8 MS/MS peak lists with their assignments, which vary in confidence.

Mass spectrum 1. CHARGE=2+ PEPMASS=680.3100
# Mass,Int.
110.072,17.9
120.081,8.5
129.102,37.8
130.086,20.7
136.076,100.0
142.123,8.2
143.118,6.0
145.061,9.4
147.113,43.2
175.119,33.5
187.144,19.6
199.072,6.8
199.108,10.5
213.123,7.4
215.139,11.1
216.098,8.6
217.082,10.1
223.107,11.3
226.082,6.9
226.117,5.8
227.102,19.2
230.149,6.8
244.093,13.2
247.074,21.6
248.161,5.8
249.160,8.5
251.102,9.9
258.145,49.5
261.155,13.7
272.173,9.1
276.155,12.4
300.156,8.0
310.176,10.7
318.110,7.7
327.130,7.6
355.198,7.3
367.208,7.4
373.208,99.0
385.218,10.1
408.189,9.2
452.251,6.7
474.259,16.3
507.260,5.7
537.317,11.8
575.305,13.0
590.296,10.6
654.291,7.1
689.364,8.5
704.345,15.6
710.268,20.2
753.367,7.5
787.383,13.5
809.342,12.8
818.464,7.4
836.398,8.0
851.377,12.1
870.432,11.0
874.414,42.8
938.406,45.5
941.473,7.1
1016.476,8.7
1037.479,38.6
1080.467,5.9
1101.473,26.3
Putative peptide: SGIYSM(+15.99)ETTPEK with an M+1 precursor
Assignment confidence: confident, 99%
Not ruled out: n/a
Molecular formula: C57H91N13O23S; Calculated mass: 1357.6071 Da
Fragment matches:
mz,ion
136.08,imm Y
373.21,y3
258.15,b3
938.41,y8
147.11,y1
874.41,y8-CH4SO
1037.48,y9-CH4SO
129.10,y1-H2O
1101.47,y9
130.09,y1-NH3
227.10,PE internal
474.26,y4
704.35,y6
787.38,y7-CH4SO
575.31,y5
276.16,y2
851.38,y7
223.11,YS-CO internal
199.11,TP internal
251.10,YS internal
145.06,b2
300.16,TTP internal
355.20,y3-H2O
230.15,a3

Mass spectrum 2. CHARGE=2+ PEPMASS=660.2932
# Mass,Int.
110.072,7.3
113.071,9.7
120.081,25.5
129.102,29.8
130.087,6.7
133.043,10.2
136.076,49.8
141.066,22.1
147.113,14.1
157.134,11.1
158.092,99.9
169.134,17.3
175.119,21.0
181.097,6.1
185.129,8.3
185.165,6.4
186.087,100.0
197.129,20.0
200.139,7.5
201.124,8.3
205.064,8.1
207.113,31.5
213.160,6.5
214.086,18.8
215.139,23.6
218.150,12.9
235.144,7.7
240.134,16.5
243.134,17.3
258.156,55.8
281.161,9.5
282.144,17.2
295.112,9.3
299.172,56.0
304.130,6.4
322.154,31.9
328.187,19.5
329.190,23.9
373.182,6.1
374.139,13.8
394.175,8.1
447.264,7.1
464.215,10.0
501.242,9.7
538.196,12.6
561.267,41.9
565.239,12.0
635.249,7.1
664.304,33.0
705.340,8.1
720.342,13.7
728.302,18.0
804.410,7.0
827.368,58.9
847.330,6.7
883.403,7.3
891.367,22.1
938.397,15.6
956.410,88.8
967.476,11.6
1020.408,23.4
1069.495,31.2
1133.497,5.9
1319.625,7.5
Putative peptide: NAIEYYQDM(+15.99)R with an M+1 precursor
Assignment confidence: confident, 99%
Not ruled out: n/a
Molecular formula: C56H83N15O20S; Calculated mass: 1317.5660 Da; Protein's organism: Spodoptera frugiperda
Fragment matches:
mz,ion
186.09,b2
158.09,a2
956.41,y7-CH4SO
827.37,y6-CH4SO
299.17,b3
258.16,y2-CH4SO
136.08,imm Y
664.30,y5-CH4SO
322.15,y2
1069.50,y8-CH4SO
1020.41,y7
891.37,y6
175.12,y1
728.30,y5
282.14,b3-NH3
565.24,y4
501.24,y4-CH4SO
281.16,b3-H2O
373.18,y3-CH4SO
1133.50,y8

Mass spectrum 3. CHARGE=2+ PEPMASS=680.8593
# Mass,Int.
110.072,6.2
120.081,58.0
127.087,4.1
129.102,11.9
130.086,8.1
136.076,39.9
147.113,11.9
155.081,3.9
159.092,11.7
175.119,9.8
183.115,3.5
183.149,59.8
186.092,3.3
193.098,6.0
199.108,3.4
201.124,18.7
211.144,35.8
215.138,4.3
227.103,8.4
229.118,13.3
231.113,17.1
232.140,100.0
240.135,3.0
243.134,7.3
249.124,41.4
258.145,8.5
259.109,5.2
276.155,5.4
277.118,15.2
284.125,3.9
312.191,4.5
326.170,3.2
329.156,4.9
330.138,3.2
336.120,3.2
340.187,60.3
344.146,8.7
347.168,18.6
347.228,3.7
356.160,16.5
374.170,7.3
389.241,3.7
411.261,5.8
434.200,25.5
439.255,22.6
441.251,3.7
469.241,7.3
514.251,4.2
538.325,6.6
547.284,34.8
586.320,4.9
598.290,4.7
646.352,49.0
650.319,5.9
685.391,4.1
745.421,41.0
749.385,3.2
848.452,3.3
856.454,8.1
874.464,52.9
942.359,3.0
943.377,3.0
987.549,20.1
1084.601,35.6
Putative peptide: EFPLEVVLSN(+0.98)GR
Assignment confidence: confident, 99%
Not ruled out: n/a
Molecular formula: C61H97N15O20; Calculated mass: 1359.7034 Da; Mass error: +0.5 ppm
Fragment matches:
mz,ion
232.14,y2
340.19,PLE internal
183.15,PL-CO internal
120.08,imm F
874.46,y8
646.35,y6
249.12,a2
745.42,y7
211.14,PL internal
1084.60,y10
547.28,y5
434.20,y4
439.26,PLEV internal
987.55,y9
201.12,LS internal
347.17,y3
356.16,b3-H2O
277.12,b2
229.12,EV internal
175.12,y1
856.45,y8-H2O
469.24,b4-H2O
243.13,LE internal
374.17,b3
538.33,PLEVV internal
259.11,b2-H2O
329.16,y3-H2O
598.29,b5-H2O
215.14,LE-CO internal
183.12,LS-H2O internal
330.14,y3-NH3

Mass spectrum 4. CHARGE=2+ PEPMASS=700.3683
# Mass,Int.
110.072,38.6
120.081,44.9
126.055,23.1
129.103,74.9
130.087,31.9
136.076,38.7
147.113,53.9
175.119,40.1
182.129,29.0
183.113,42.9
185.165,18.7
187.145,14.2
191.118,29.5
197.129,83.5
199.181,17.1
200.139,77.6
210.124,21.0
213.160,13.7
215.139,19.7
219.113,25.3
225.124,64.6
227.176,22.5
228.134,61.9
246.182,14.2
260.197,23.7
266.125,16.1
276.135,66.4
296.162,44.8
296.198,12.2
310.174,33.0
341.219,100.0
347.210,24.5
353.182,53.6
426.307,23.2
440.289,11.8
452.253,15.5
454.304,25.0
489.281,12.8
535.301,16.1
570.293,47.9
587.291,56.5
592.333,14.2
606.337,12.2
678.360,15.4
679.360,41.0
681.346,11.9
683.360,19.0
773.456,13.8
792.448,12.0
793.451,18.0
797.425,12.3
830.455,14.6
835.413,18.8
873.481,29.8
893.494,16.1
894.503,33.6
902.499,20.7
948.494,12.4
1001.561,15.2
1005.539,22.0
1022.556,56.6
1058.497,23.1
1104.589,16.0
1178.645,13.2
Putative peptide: QVITC(+57.02)C(+57.02)YTLLK with an M+1 precursor
Assignment confidence: fairly confident, 90%
Not ruled out: n/a
Molecular formula: C61H103N15O18S2; Calculated mass: 1397.7047 Da
Fragment matches:
mz,ion
341.22,b3
200.14,a2
129.10,y1-H2O
228.13,b2
147.11,y1
136.08,imm Y
130.09,y1-NH3
260.20,y2
1058.50,y8
210.12,b2-H2O
797.43,y6

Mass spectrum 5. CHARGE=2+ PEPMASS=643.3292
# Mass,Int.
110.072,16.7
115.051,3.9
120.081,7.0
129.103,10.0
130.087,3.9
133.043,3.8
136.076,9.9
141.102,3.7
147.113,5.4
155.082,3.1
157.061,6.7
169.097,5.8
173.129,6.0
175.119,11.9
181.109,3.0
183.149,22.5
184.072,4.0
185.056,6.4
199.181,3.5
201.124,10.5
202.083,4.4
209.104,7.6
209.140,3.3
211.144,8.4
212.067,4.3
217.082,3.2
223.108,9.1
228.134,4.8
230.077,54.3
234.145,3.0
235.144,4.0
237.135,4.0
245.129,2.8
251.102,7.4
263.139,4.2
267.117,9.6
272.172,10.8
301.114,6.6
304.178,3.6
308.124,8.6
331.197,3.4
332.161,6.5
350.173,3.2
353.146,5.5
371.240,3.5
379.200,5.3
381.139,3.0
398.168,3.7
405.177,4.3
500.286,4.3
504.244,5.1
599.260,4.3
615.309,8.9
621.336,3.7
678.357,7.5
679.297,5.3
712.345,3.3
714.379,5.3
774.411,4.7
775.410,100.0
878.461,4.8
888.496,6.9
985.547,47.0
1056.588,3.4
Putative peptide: NN(+0.98)APLPGSYVPR
Assignment confidence: leaning, 80%
Not ruled out: N(+0.98)NAPLPGSYVPR [doubtful, 20%]
The fragments leave the site open.
Fragment matches (top candidate):
mz,ion
775.41,y7
230.08,b2
985.55,y9
183.15,PL-CO internal
175.12,y1
272.17,y2
136.08,imm Y
223.11,SY-CO internal
308.12,GSY internal
211.14,PL internal
678.36,y6
251.10,SY internal
888.50,y8
301.11,b3
332.16,SYV-H2O internal
169.10,AP internal
379.20,y7-H2O²⁺
504.24,PGSYV internal
202.08,a2
405.18,PGSY internal
212.07,b2-H2O
263.14,YV internal
235.14,YV-CO internal
398.17,b4
141.10,AP-CO internal
621.34,y5
371.24,y3
1056.59,y10
350.17,SYV internal
155.08,PG internal
381.14,b4-NH3

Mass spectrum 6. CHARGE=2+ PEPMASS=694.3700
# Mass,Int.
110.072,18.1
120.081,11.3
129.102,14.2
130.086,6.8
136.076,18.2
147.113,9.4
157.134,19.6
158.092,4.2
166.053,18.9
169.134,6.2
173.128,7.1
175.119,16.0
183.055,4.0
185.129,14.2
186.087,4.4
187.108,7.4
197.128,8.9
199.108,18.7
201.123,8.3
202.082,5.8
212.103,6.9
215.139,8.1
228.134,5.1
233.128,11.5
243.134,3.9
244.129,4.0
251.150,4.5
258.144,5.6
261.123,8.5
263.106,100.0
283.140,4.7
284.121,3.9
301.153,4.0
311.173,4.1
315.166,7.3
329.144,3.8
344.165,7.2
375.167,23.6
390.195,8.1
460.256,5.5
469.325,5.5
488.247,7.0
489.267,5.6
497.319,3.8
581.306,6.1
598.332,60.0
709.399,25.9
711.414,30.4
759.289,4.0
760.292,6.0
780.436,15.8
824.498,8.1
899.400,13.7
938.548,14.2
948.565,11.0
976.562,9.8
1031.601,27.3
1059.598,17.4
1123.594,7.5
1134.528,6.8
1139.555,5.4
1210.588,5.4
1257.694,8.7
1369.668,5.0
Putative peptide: TSPYNILPPASAR with an M+1 precursor
Assignment confidence: leaning, 80%
Not ruled out: n/a
Fragment matches:
mz,ion
598.33,y6
711.41,y7
375.17,PYN internal
136.08,imm Y
175.12,y1
938.55,y9
824.50,y8
488.25,PYNI internal
581.31,y6-NH3
258.14,a3
158.09,y1-NH3

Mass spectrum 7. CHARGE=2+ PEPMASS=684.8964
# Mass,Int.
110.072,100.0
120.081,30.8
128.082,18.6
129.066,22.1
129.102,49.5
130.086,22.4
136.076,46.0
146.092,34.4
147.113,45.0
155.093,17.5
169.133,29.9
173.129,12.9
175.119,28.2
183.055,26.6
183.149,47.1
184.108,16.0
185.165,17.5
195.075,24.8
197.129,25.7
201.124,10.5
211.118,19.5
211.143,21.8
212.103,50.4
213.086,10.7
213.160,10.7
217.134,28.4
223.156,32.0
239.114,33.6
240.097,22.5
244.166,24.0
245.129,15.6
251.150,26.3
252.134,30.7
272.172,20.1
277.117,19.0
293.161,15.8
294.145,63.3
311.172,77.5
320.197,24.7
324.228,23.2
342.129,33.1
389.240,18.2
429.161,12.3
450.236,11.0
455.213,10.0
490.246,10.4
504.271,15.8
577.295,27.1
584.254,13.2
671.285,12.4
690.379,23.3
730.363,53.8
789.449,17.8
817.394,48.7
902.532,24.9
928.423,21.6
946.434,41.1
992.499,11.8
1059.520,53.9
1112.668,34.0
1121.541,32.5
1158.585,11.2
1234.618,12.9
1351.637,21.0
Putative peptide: QQPILVLSQNTK
Assignment confidence: fairly confident, 90%
Not ruled out: n/a
Molecular formula: C60H105N17O19; Calculated mass: 1367.7773 Da; Mass error: +0.7 ppm
Fragment matches:
mz,ion
129.10,y1-H2O
147.11,y1
1112.67,y10
239.11,b2-H2O
577.30,y5
902.53,y8
690.38,y6
240.10,b2-NH3
130.09,y1-NH3
789.45,y7
450.24,b4-NH3

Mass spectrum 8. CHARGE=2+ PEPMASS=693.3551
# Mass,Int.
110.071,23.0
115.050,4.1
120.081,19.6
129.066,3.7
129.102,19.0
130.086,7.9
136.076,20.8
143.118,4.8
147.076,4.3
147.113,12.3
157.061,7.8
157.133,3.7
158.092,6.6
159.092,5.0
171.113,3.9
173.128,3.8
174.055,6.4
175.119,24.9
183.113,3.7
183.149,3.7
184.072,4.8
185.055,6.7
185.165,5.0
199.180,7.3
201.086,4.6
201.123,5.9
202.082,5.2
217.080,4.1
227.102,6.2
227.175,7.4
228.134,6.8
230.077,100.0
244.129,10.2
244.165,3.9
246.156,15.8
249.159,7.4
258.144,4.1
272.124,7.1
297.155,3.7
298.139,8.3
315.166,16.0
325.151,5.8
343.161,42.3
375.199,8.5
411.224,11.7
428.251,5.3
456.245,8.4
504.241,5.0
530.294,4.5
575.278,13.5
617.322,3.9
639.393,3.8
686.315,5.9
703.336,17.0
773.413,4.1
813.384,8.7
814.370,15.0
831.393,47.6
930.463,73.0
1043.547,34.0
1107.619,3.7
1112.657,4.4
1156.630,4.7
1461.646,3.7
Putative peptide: NN(+0.98)LLVQQAEEAR
Assignment confidence: leaning, 70%
Not ruled out: N(+0.98)NLLVQQAEEAR [doubtful, 30%]
The fragments leave the site open.
Fragment matches (top candidate):
mz,ion
230.08,b2
930.46,y8
831.39,y7
343.16,b3
1043.55,y9
175.12,y1
703.34,y6
315.17,a3
246.16,y2
814.37,y7-NH3
575.28,y5
813.38,y7-H2O
375.20,y3
456.25,b4
227.18,LL internal
199.18,LL-CO internal
228.13,VQ internal
158.09,y1-NH3
686.32,y6-NH3
325.15,b3-H2O
428.25,a4
202.08,a2
504.24,y4
1156.63,y10
201.09,AE internal

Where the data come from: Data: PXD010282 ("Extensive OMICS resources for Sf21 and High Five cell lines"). The study covers Spodoptera frugiperda and Trichoplusia ni. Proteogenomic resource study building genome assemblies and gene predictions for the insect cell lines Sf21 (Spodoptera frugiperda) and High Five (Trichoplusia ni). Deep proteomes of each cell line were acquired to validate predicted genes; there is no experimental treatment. Proteolytic enzyme: trypsin. Charge deconvolution was applied to those fragments whose charge was readable.